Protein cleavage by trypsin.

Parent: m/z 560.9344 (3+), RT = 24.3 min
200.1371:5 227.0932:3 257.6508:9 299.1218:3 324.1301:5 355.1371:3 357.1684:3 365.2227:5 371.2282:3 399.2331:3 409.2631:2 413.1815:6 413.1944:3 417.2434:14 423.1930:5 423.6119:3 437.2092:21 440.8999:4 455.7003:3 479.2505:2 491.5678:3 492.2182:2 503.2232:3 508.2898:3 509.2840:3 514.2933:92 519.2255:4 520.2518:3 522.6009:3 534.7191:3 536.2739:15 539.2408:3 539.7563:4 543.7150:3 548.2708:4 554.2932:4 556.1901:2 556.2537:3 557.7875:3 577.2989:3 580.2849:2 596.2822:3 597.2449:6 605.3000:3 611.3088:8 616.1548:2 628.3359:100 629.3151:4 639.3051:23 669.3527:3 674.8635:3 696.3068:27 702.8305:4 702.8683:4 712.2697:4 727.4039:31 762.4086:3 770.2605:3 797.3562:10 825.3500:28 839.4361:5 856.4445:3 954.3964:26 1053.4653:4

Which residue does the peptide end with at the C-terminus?
R = arginine.

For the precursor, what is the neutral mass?
It is 1679.781 Da, since (m/z − 1.00728) × 3 gives that value.

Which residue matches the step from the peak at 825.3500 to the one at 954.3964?
The peaks are 129.0464 apart, matching glutamate (E) with residue mass 129.0426.

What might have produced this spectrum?
IAHDVC(cam)EEVNPEIR
P(correct): 99%

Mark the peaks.
- y3, 417.2434
- y4, 514.2933
- y4++, 257.6508
- y5, 628.3359
- y6, 727.4039
- y7, 856.4445
- b4, 437.2092
- b5, 536.2739
- b6, 696.3068
- b7, 825.3500
- b7++, 413.1815
- b8, 954.3964
- b9, 1053.4653
- y3-H2O, 399.2331
- y5-NH3, 611.3088
- a7, 797.3562
- int AHD, 324.1301
- int AHDV, 423.1930

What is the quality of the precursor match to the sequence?
Referenced to the computed m/z of 560.9385, the error is -7.3 ppm.

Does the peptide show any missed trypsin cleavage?
No missed sites.

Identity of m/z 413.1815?
Ion: b7++. m/z: 413.1815. Corresponds to the first 7 residues (IAHDVCE), charge 2+.